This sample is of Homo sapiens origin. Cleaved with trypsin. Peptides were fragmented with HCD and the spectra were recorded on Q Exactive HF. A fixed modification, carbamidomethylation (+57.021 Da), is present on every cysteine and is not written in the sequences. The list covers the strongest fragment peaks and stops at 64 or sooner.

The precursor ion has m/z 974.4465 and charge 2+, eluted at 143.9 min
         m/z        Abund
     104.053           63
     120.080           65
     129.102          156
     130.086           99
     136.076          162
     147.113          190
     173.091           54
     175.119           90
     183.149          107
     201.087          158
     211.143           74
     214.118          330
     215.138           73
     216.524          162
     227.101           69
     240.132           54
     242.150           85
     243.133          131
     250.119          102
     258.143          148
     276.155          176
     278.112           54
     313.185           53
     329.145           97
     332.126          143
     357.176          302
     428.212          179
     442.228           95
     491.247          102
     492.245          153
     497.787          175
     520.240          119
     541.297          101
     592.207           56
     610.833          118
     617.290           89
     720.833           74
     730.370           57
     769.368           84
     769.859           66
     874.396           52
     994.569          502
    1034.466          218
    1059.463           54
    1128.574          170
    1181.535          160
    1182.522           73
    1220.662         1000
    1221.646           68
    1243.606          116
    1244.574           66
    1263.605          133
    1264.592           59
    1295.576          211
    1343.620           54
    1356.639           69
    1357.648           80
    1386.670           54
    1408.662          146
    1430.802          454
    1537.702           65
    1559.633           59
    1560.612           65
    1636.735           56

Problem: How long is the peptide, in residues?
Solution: The peptide has 16 residues.

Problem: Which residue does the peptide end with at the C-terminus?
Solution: Lysine, symbol K.

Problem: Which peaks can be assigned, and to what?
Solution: y1 +K = 147.113, y2 +E = 276.155, y9 = 1128.574, y10 +N(deam) = 1243.606, y14++ = 874.396, b2 +AE = 201.087, b3 +M = 332.126, b5 +ME = 592.207, b13 = 1559.633, y1-H2O = 129.102, y1-NH3 = 130.086, y2-H2O = 258.143, a2 = 173.091, M immonium = 104.053, F immonium = 120.080, Y immonium = 136.076

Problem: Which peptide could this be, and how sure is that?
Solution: AEMMELN(deam)DRFASYIEK (secure, 98%)

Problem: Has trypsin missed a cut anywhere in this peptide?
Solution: The number of missed sites is 1: after R9.

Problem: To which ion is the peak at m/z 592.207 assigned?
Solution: Peak at m/z 592.207, assigned b5: the first 5 residues (AEMME), charge 1+.

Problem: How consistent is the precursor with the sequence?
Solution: The computed m/z is 974.4450; the error is therefore +1.6 ppm.